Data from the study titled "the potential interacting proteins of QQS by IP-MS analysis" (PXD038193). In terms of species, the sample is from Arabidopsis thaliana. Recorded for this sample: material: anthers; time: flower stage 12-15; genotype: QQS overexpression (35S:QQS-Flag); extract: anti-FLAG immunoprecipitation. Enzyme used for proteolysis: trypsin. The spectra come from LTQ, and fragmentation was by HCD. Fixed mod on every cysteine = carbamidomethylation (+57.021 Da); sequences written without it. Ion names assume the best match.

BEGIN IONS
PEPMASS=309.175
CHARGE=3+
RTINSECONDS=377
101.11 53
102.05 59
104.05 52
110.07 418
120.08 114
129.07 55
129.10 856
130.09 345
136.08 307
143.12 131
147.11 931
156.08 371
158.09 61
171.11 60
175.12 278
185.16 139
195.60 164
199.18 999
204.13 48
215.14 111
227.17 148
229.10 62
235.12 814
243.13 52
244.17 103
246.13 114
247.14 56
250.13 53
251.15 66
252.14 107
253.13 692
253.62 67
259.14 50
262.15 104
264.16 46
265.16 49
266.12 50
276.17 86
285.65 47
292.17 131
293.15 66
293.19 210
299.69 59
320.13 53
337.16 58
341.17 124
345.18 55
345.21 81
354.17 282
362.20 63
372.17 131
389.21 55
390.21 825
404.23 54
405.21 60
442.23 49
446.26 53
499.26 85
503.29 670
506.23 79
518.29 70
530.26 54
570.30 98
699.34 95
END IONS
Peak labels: 101.11 imm(K); 102.05 imm(E); 110.07 imm(H); 129.10 y1-H2O; 130.09 y1-NH3; 147.11 y1; 199.18 a2; 227.17 b2; 250.13 y4++; 285.65 y5++; 337.16 internal AHQ; 341.17 y6-H2O++; 345.18 y3-NH3; 362.20 y3; 390.21 b7++; 499.26 y4; 570.30 y5; 699.34 y6
Plausible peptides:
1. LIEAHQSK | near certain, 99%
Mods: none | Elemental formula: C40H68N12O13 | Calculated mass: 924.5029 Da | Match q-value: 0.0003 | Neutral mass: 924.503 Da